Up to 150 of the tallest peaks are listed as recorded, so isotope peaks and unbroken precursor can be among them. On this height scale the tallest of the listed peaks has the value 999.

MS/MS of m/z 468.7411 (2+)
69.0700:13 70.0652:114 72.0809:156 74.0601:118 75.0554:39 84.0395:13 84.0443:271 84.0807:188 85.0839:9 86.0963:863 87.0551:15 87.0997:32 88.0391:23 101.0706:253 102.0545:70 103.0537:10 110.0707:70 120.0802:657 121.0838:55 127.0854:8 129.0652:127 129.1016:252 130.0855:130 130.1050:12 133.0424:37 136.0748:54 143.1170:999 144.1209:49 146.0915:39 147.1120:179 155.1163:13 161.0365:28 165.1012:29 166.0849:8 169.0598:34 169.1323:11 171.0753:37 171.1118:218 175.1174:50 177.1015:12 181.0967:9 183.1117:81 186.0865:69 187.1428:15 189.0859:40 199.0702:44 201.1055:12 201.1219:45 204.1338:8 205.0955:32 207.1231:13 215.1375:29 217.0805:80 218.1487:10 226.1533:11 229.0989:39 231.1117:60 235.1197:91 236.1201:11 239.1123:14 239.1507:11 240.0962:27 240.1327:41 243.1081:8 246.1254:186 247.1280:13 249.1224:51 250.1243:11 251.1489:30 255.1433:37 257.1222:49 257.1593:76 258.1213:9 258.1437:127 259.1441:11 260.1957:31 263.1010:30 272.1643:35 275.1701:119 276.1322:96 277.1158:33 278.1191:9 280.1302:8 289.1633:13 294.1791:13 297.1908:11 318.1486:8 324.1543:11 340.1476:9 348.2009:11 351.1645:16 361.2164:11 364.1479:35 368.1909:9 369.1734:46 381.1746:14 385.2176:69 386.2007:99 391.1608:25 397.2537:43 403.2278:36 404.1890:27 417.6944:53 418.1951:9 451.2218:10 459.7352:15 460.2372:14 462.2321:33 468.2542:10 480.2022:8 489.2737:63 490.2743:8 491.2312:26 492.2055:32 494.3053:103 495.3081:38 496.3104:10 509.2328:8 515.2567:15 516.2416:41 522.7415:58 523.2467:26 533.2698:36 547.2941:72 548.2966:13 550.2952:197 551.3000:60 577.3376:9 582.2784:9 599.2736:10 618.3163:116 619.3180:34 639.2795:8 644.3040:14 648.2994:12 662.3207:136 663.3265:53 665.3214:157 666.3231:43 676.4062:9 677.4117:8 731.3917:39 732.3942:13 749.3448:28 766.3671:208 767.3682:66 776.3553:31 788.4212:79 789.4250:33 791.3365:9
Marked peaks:
* 147.1120 = y1
* 275.1701 = y2
* 403.2278 = y3
* 550.2952 = y4
* 665.3214 = y5
* 766.3671 = y6
* 171.1118 = b2
* 129.1016 = y1-H2O
* 130.0855 = y1-NH3
* 257.1593 = y2-H2O
* 258.1437 = y2-NH3
* 385.2176 = y3-H2O
* 386.2007 = y3-NH3
* 533.2698 = y4-NH3
* 648.2994 = y5-NH3
* 749.3448 = y6-NH3
* 369.1734 = b4-H2O
* 516.2416 = b5-H2O
* 644.3040 = b6-H2O
* 143.1170 = a2
* 459.7352 = prec-H2O^2+
* 187.1428 = int LT-CO
* 189.0859 = int TD-CO
* 199.0702 = int TD-H2O
* 215.1375 = int LT
* 217.0805 = int TD
* 263.1010 = int DF
* 276.1322 = int FQ
* 364.1479 = int TDF
* 391.1608 = int DFQ
* 492.2055 = int TDFQ
* 74.0601 = immonium T
* 84.0443 = immonium Q-NH3
* 84.0807 = immonium K-NH3
* 86.0963 = immonium L/I
* 88.0391 = immonium D
* 101.0706 = immonium Q
* 120.0802 = immonium F
* 85.0839 = immonium K-NH3 13C
* 87.0997 = immonium L/I 13C
* 121.0838 = immonium F 13C
* 130.1050 = y1-H2O 13C
* 144.1209 = a2 13C
* 259.1441 = y2-NH3 13C
* 460.2372 = prec-H2O^2+ 13C
* 551.3000 = y4 13C
* 666.3231 = y5 13C
* 767.3682 = y6 13C
Candidate peptides:
1) GLTDFQQK | firm
PTMs: none | Calculated monoisotopic mass: 935.4712 Da | Precursor mass error: -3.8 ppm | Share of listed intensity explained: 64% | Measured neutral mass: 935.468 Da | Stretches of unproven order: G1-L2
Probably co-isolated: AGQFEEVM(ox)PHIK (3+, m/z 467.90): b2 129.0652, b3 257.1222, y2 260.1957, y3 397.2537, b4 404.1890, y4 494.3053

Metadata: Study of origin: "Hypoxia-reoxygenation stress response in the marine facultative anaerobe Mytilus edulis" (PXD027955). Sample origin: Mytilus edulis. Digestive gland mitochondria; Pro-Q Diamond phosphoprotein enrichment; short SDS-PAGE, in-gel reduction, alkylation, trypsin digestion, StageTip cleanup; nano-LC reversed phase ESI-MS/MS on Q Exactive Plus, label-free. The sample: material: digestive gland mitochondria; extract: phosphoprotein enrichment; treatment: normoxic control. Proteins were proteolysed with trypsin.